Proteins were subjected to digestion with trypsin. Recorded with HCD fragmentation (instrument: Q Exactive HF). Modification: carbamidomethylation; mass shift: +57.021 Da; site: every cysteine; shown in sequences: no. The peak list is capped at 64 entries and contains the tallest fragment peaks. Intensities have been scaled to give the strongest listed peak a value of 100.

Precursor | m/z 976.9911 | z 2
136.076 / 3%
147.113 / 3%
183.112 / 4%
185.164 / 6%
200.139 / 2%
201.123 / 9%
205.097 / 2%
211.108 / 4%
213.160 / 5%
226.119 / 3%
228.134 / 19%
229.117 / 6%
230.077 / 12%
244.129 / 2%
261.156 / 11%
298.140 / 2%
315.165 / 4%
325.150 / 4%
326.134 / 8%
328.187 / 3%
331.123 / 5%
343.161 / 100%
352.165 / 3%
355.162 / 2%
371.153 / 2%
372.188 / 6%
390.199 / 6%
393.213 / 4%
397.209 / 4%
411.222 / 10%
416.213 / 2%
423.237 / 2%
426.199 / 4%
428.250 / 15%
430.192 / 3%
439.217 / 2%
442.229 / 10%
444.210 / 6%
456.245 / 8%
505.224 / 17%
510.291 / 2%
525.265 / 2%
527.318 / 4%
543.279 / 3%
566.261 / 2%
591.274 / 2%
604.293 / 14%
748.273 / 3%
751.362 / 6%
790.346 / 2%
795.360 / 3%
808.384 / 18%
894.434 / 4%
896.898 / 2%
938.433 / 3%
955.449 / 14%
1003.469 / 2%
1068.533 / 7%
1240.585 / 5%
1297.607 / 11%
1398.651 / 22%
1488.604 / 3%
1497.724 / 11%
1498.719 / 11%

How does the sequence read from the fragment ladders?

A neutral mass of 1951.968 Da follows from the precursor at m/z 976.9911 with charge 2+.

We read the y series from the C-terminus, starting from water plus a proton (19.018):
y1 147.113: +128.095 = K
y2 261.156: +114.043 = N
y3 390.199: +129.043 = E
y4 505.224: +115.025 = D
y5 604.293: +99.069 = V
y6 751.362: +147.069 = F
y7 808.384: +57.022 = G
y8 955.449: +147.065 = F
y9 1068.533: +113.084 = L/I
y11 1240.585: +172.052 = a gap (could be D + G, in either order)
y12 1297.607: +57.022 = G
y13 1398.651: +101.044 = T
y14 1497.724: +99.073 = V
Subtracting the last y ion from MH+: 455.25 = a gap, not read here

b series, N-terminal end first, starting from the mass of a proton (1.007):
b2 228.134: +227.127 = a gap (could be A + R, or L/I + N, or Q + V, in either order)
b3 343.161: +115.027 = D
b4 456.245: +113.084 = L/I

What the steps support is [gap 227.127]DLVTG[gap 172.052]LFGFVDENK; they leave the rest open. Leu and Ile weigh the same, so both are written L.

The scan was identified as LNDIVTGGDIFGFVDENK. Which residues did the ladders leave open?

LN accounts for the 227.127 gap (calc. 227.127).
GD accounts for the 172.052 gap (calc. 172.048).
Peptide mass: 1951.953 Da (calculated).

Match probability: 0.90
Assigned peaks: 147.11: y1 | 261.16: y2 | 390.20: y3 | 505.22: y4 | 604.29: y5 | 751.36: y6 | 808.38: y7 | 955.45: y8 | 1068.53: y9 | 1240.59: y11 | 1297.61: y12 | 1398.65: y13 | 1497.72: y14 | 228.13: b2 | 343.16: b3 | 456.25: b4 | 244.13: y2-NH3 | 372.19: y3-H2O | 938.43: y8-NH3 | 211.11: b2-NH3 | 325.15: b3-H2O | 326.13: b3-NH3 | 439.22: b4-NH3 | 200.14: a2 | 315.17: a3 | 428.25: a4 | 183.11: internal VT-H2O | 185.16: internal IV-CO | 201.12: internal VT | 205.10: internal FG | 213.16: internal IV | 229.12: internal DI | 230.08: internal ND | 328.19: internal DIV | 331.12: internal TGGD | 352.17: internal FGF | 442.23: internal NDIV | 1498.72: y14 isotope